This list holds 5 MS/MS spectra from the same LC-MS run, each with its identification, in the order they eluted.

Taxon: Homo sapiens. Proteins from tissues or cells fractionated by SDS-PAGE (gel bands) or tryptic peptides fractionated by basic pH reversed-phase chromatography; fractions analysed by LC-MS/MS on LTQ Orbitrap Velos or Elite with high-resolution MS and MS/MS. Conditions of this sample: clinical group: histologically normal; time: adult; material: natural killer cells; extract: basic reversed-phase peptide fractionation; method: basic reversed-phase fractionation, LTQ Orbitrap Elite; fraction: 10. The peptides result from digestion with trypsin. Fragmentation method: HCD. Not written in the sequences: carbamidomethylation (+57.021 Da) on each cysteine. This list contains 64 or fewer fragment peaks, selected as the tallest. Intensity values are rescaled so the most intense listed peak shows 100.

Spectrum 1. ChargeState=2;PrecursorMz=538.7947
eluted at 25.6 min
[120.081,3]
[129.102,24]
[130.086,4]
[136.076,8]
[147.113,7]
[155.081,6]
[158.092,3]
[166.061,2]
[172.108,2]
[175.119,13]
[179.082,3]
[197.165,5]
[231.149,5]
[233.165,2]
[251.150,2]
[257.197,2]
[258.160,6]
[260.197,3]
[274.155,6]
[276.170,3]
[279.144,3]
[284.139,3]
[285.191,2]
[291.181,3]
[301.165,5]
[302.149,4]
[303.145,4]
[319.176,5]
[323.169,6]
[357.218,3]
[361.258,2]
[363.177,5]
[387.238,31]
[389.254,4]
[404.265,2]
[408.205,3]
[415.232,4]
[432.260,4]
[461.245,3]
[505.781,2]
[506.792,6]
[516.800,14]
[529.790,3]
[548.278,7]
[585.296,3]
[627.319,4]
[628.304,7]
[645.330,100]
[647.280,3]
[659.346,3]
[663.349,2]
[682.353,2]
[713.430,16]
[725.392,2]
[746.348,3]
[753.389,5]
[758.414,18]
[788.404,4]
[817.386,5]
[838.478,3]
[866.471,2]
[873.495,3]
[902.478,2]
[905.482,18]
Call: [Carbamyl]-KFLPSTANR
Confidence: very high
Neutral mass: 1075.575 Da
Fragment assignments: 120.081 (F immonium); 158.092 (y(1)-NH3+); 172.108 (b(1)+); 175.119 (y(1)+); 291.181 (a(2)+); 301.165 (b(2)-H2O+); 302.149 (b(2)-NH3+); 319.176 (b(2)+); 323.169 (y(6)++); 404.265 (a(3)+); 415.232 (b(3)-NH3+); 432.260 (b(3)+); 461.245 (y(4)+); 529.790 (precursor-H2O++); 548.278 (y(5)+); 627.319 (y(6)-H2O+); 628.304 (y(6)-NH3+); 645.330 (y(6)+); 758.414 (y(7)+); 902.478 (b(8)+); 905.482 (y(8)+)

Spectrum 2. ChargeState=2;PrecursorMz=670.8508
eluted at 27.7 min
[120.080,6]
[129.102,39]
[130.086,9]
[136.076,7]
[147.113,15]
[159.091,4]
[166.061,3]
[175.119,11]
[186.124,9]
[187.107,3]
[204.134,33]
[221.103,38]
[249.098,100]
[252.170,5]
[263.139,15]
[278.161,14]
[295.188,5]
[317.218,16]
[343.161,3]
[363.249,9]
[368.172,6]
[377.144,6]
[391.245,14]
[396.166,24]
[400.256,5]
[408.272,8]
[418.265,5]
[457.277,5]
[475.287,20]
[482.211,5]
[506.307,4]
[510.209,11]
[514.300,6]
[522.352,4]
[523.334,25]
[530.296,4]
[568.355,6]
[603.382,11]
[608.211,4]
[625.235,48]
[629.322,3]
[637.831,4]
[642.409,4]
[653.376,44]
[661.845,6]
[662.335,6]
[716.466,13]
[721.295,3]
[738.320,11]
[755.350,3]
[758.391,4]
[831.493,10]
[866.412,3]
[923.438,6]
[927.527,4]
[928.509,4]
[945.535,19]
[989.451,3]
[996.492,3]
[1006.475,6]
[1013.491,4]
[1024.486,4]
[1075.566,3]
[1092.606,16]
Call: [Gln->pyro-Glu]-QHFNDLKGTLGK
Confidence: very high
Neutral mass: 1339.687 Da
Fragment assignments: 120.080 (F immonium); 129.102 (y(1)-H2O+); 130.086 (y(1)-NH3+); 147.113 (y(1)+); 186.124 (y(2)-H2O+); 187.107 (y(2)-NH3+); 204.134 (y(2)+); 221.103 (a(2)+); 249.098 (b(2)+); 317.218 (y(3)+); 343.161 (NDL internal); 368.172 (a(3)+); 377.144 (FND internal); 396.166 (b(3)+); 400.256 (y(4)-H2O+); 418.265 (y(4)+); 457.277 (y(5)-H2O+); 475.287 (y(5)+); 482.211 (a(4)+); 510.209 (b(4)+); 603.382 (y(6)+); 608.211 (b(5)-NH3+); 625.235 (b(5)+); 661.845 (precursor-H2O++); 662.335 (precursor-NH3++); 716.466 (y(7)+); 721.295 (b(6)-NH3+); 738.320 (b(6)+); 831.493 (y(8)+); 866.412 (b(7)+); 923.438 (b(8)+); 927.527 (y(9)-H2O+); 928.509 (y(9)-NH3+); 945.535 (y(9)+); 996.492 (a(9)+); 1006.475 (b(9)-H2O+); 1024.486 (b(9)+); 1092.606 (y(10)+)

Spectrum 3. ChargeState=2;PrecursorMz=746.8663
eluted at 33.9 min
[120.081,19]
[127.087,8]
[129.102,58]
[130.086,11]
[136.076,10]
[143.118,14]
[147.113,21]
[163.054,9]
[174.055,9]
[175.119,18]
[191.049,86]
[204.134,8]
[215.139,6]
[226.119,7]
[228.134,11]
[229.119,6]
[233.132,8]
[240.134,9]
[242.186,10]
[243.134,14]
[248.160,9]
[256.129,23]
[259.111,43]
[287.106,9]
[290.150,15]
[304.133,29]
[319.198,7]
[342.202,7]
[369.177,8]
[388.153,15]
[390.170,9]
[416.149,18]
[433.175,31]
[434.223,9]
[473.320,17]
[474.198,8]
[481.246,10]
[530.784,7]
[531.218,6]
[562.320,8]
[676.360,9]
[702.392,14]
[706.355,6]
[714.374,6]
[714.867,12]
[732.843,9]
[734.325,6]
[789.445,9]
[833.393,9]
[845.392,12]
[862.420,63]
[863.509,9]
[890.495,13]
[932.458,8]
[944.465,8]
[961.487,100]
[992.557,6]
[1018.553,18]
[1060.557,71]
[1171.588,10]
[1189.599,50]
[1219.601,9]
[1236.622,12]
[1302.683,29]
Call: [Carbamyl]-M[Oxidation]IEVVCNDRLGK
Confidence: very high
Neutral mass: 1491.718 Da
Fragment assignments: 129.102 (y(1)-H2O+); 130.086 (y(1)-NH3+); 147.113 (y(1)+); 163.054 (a(1)+); 191.049 (b(1)+); 204.134 (y(2)+); 215.139 (IE-CO internal); 229.119 (EV internal); 240.134 (b(2)-CH4SO+); 243.134 (IE internal); 304.133 (b(2)+); 342.202 (IEV internal); 369.177 (b(3)-CH4SO+); 433.175 (b(3)+); 473.320 (y(4)+); 481.246 (y(8)++); 530.784 (y(9)++); 702.392 (y(6)+); 714.867 (precursor-CH4SO++); 845.392 (y(7)-NH3+); 862.420 (y(7)+); 944.465 (y(8)-NH3+); 961.487 (y(8)+); 1060.557 (y(9)+); 1171.588 (y(10)-H2O+); 1189.599 (y(10)+); 1302.683 (y(11)+)

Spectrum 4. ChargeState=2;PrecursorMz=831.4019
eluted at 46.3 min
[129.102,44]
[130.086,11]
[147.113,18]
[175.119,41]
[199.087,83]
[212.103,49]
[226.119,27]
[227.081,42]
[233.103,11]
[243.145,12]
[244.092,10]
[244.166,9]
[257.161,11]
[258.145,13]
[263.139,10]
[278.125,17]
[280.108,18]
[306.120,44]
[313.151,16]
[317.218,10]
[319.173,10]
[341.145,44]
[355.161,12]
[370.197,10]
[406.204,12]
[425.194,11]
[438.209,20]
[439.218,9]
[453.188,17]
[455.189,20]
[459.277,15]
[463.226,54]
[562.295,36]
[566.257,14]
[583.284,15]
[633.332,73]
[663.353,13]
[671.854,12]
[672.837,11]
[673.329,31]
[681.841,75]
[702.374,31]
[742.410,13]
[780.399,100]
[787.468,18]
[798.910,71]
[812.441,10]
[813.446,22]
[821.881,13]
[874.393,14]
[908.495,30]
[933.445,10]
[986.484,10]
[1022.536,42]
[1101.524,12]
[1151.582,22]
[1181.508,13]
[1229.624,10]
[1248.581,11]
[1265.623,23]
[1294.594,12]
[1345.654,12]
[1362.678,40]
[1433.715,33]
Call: [Acetyl]-WAPNENKFAVGSGSR
Confidence: very high
Neutral mass: 1660.789 Da
Fragment assignments: 175.119 (y(1)+); 212.103 (PN internal); 243.145 (NK internal); 244.092 (NE internal); 319.173 (y(3)+); 341.145 (PNE internal); 406.204 (y(4)+); 455.189 (PNEN internal); 463.226 (y(5)+); 562.295 (y(6)+); 583.284 (PNENK internal); 633.332 (y(7)+); 672.837 (y(13)-H2O++); 673.329 (y(13)-NH3++); 681.841 (y(13)++); 780.399 (y(8)+); 908.495 (y(9)+); 1022.536 (y(10)+); 1151.582 (y(11)+); 1265.623 (y(12)+); 1345.654 (y(13)-NH3+); 1362.678 (y(13)+); 1433.715 (y(14)+)

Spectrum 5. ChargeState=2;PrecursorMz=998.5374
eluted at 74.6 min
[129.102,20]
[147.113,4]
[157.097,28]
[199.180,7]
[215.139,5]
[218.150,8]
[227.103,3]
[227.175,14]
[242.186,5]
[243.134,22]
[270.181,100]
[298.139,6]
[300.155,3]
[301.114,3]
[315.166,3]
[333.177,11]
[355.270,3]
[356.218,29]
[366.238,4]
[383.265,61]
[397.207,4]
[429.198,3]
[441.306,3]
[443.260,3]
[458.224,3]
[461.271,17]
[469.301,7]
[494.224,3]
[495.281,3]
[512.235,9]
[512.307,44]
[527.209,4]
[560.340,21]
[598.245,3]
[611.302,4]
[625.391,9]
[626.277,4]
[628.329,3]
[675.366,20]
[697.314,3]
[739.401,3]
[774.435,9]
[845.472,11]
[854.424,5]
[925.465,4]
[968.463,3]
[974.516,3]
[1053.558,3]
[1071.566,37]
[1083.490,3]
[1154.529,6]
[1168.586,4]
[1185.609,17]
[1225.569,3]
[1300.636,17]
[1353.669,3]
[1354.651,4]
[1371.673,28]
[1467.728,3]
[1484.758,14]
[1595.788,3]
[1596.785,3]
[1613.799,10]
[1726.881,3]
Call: [Carbamyl]-LLLEIADNPEAVDVKDAK
Confidence: very high
Neutral mass: 1995.060 Da
Fragment assignments: 129.102 (a(1)+); 147.113 (y(1)+); 157.097 (b(1)+); 199.180 (LL-CO internal); 215.139 (LE-CO internal); 218.150 (y(2)+); 227.103 (PE internal); 227.175 (LL internal); 242.186 (a(2)+); 243.134 (LE internal); 270.181 (b(2)+); 298.139 (PEA internal); 300.155 (IAD internal); 301.114 (ADN internal); 315.166 (y(3)-H2O+); 333.177 (y(3)+); 355.270 (a(3)+); 356.218 (LLE internal); 383.265 (b(3)+); 397.207 (PEAV internal); 429.198 (EIAD internal); 443.260 (y(4)-H2O+); 458.224 (DVKD internal); 461.271 (y(4)+); 469.301 (LLEI internal); 512.235 (PEAVD internal); 512.307 (b(4)+); 560.340 (y(5)+); 611.302 (PEAVDV internal); 625.391 (b(5)+); 675.366 (y(6)+); 774.435 (y(7)+); 845.472 (y(8)+); 974.516 (y(9)+); 1053.558 (y(10)-H2O+); 1071.566 (y(10)+); 1168.586 (y(11)-NH3+); 1185.609 (y(11)+); 1300.636 (y(12)+); 1353.669 (y(13)-H2O+); 1354.651 (y(13)-NH3+); 1371.673 (y(13)+); 1467.728 (y(14)-NH3+); 1484.758 (y(14)+); 1595.788 (y(15)-H2O+); 1596.785 (y(15)-NH3+); 1613.799 (y(15)+); 1726.881 (y(16)+)